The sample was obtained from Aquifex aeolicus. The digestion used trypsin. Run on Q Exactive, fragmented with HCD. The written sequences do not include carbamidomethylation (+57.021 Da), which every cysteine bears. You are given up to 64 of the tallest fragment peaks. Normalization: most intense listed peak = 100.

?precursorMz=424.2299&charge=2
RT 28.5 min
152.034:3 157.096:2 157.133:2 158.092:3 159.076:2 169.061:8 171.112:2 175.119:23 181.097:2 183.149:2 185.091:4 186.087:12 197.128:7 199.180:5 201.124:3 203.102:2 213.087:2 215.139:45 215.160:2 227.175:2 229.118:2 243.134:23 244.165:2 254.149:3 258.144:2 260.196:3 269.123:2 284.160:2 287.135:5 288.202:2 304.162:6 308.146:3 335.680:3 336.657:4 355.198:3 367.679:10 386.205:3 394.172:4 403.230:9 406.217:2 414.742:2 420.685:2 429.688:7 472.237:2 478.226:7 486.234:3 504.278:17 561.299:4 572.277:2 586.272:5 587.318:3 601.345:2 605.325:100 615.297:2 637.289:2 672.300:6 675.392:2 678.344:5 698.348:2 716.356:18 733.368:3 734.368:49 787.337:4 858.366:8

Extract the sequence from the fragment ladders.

The precursor, m/z 424.2299 with charge state 2+, has neutral mass 846.445 Da.

With water plus a proton (19.018) as the starting point, the y ladder from the C-terminus reads:
y1 175.119: +156.101 = R
y2 304.162: +129.043 = E
y3 403.230: +99.068 = V
y4 504.278: +101.048 = T
y5 605.325: +101.047 = T
y6 734.368: +129.043 = E
Subtract the last y ion from the whole peptide (MH+): 113.08 = L/I

It matches IETTVER, which is 846.445 Da by calculation. Note that the steps do not separate L from I.

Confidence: near certain, 99%
Fragment ions: 175.12 y1 +R, 304.16 y2 +E, 403.23 y3 +V, 504.28 y4 +T, 605.33 y5 +T, 734.37 y6 +E, 243.13 b2 +IE, 158.09 y1-NH3, 287.14 y2-NH3, 386.21 y3-NH3, 587.32 y5-H2O, 716.36 y6-H2O, 215.14 a2, 185.09 int. TT-H2O, 201.12 int. TV, 203.10 int. TT, 229.12 int. VE